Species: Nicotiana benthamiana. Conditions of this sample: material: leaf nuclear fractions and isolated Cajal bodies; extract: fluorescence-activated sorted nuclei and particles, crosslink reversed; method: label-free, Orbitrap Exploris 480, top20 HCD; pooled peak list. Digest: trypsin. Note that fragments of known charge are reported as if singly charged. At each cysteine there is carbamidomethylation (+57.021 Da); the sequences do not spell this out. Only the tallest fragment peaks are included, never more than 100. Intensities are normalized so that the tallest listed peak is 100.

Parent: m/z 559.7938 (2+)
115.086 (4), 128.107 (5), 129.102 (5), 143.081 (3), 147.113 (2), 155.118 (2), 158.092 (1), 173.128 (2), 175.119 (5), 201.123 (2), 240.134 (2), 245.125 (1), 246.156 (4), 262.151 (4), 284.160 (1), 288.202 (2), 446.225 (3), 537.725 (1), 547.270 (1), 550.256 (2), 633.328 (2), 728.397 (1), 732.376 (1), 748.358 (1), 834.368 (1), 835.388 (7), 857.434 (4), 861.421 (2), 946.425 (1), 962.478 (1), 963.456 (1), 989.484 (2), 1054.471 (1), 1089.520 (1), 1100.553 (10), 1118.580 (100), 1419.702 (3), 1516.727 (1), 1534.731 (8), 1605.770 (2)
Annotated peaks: 175.119 -> y(1)+ +R; 262.151 -> y(2)+ +S; 633.328 -> y(5)+ +LEE; 962.478 -> y(8)+ +VTE; 728.397 -> b(6)+; 857.434 -> b(7)+ +E; 158.092 -> y(1)-NH3+; 245.125 -> y(2)-NH3+; 1118.580 -> precursor+
Best match: RVTELEESR (90%)
Theoretical neutral mass: 1117.5728 Da
Intensity explained: 59%
Cleavages seen: 5 of 8
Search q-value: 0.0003